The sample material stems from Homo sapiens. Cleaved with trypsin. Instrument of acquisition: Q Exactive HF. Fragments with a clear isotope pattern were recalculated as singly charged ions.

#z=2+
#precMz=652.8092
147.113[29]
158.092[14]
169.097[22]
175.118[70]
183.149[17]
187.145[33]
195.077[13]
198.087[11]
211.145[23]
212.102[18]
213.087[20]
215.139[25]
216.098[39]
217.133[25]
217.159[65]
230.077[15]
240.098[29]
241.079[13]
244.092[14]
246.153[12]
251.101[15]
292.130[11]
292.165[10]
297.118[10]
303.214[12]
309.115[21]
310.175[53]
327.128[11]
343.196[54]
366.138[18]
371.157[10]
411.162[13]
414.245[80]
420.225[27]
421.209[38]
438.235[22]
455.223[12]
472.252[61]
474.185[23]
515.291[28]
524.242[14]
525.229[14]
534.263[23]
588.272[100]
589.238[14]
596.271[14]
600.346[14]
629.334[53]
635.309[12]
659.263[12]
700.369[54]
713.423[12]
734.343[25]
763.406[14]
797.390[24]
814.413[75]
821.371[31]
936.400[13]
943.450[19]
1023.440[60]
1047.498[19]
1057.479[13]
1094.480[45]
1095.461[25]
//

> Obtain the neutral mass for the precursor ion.
1303.604 Da, i.e. (m/z − 1.00728) × 2.

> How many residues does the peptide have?
13 residues.

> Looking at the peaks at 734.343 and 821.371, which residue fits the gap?
The spacing of 87.028 matches serine (S), whose residue mass is 87.032.

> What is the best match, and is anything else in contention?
{"LPASDSAEASNSR": 0.99}

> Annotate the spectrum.
y1-NH3 158.09 | y1 175.12 | a2 183.15 | b2 211.15 | y5 534.26 | y12++ 596.27 | y7 734.34 | y8 821.37 | y9 936.40 | y10 1023.44 | y11 1094.48

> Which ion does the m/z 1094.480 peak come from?
The signal at m/z 1094.480 corresponds to y11, namely the last 11 residues (ASDSAEASNSR), charge 1+.

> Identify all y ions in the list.
y1, y5, y7, y8, y9, y10, y11 and y12.

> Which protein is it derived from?
BCL-6 corepressor-like protein 1 (BCORL1, Q5H9F3), residues 124 to 136.